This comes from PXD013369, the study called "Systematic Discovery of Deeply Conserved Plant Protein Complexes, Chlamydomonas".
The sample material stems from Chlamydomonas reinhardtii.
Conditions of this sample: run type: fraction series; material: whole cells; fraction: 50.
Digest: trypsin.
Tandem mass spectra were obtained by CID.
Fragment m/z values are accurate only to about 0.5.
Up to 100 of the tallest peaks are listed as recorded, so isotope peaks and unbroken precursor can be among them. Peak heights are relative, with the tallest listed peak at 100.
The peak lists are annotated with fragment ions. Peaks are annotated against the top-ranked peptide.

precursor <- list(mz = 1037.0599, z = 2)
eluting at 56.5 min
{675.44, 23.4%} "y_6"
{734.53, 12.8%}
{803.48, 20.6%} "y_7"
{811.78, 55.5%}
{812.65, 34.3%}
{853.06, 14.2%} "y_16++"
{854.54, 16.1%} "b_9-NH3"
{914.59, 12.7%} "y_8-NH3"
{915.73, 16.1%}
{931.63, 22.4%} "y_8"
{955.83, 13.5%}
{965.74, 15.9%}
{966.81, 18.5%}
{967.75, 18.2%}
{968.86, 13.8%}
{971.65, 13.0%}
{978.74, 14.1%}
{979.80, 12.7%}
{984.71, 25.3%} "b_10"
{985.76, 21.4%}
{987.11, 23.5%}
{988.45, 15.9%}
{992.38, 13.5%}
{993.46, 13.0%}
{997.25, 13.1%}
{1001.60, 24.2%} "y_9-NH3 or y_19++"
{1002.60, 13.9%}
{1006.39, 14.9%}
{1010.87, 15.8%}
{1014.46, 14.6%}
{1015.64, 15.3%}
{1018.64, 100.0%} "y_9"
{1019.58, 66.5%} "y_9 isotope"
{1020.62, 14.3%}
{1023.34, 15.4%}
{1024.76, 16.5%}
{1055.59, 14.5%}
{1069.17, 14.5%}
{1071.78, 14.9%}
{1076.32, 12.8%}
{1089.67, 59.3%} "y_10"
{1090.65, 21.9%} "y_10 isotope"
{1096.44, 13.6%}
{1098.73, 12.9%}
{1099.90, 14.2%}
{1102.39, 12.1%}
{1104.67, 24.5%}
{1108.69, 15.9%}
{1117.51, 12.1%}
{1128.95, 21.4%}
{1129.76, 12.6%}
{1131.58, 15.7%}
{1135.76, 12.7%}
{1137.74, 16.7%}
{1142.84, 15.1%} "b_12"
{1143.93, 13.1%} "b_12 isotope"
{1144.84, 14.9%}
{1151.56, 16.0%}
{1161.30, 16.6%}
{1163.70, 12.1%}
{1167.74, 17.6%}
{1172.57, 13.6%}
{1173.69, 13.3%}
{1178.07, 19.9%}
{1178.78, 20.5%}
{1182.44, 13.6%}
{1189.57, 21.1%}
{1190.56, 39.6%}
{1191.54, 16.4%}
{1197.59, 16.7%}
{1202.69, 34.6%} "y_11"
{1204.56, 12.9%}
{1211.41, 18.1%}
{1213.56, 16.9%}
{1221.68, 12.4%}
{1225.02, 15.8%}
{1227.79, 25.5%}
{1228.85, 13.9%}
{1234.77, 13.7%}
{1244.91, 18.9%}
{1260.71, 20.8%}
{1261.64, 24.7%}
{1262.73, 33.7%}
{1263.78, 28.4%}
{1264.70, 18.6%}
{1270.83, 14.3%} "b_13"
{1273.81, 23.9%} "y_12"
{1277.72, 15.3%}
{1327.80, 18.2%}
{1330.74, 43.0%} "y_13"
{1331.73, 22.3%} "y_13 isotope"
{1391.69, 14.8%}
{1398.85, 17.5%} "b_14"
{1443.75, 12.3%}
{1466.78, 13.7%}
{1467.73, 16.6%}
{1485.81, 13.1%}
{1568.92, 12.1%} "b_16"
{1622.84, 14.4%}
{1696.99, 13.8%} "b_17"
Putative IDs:
  AALLFNLGALASQQGLQSDR: confident
PTMs: none
Elemental formula: C90H149N27O29
Theoretical neutral mass: 2072.1015 Da
Precursor error: +1.8 ppm
Matched intensity: 31%
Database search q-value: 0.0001
Species: Chlamydomonas reinhardtii
Residues whose order the peaks leave open: A1-L4, F5-L7, G15-L16, S18-R20